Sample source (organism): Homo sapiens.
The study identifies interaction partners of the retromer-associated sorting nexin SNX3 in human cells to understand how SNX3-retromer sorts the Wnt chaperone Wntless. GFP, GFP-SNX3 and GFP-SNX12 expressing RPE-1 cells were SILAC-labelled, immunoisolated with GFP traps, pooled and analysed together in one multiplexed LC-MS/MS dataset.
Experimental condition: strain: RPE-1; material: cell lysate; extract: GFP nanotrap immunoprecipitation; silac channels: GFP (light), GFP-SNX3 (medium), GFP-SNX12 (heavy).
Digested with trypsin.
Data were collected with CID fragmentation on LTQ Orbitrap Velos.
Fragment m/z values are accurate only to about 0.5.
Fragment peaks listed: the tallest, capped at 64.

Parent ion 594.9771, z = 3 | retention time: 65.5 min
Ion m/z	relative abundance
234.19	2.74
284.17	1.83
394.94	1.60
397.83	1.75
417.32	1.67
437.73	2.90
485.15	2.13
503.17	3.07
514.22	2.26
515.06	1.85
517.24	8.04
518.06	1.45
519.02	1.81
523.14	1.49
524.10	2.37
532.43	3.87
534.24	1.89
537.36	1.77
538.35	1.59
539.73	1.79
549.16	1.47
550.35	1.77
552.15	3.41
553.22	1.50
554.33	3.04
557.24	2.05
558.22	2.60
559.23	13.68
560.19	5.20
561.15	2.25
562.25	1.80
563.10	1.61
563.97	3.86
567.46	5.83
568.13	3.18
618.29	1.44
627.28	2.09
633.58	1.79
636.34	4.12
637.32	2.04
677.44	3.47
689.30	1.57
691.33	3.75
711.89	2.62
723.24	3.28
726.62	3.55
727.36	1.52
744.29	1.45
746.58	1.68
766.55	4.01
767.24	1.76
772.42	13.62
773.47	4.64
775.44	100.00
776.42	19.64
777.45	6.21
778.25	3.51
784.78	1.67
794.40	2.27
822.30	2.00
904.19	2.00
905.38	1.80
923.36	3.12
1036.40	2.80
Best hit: TK(+4.03)PADMVIEAYGHGQR(+6.02)
Certainty: high, 99%
Modified residues: a SILAC label on K2 and a heavy SILAC label on R16; Formula: C70[13C]6H117[2H]4N23O24S; Error: -1.9 ppm; Explained intensity: 48%; Bonds covered: 9 of 15; From protein: Pyridoxal phosphate homeostasis protein (PLPBP, O94903); Order not shown by the fragments: T1-K2, P3-A4, Y11-G12, H13-R16
Peaks accounted for: b2 = 234.19, y4 = 503.17, b5 = 517.24, b5 13C = 518.06, y10-H2O++ = 559.23, y10++ = 568.13, y12++ = 691.33, y6 = 723.24, y14++ = 775.44, y7 = 794.40, y8 = 923.36, y9 = 1036.40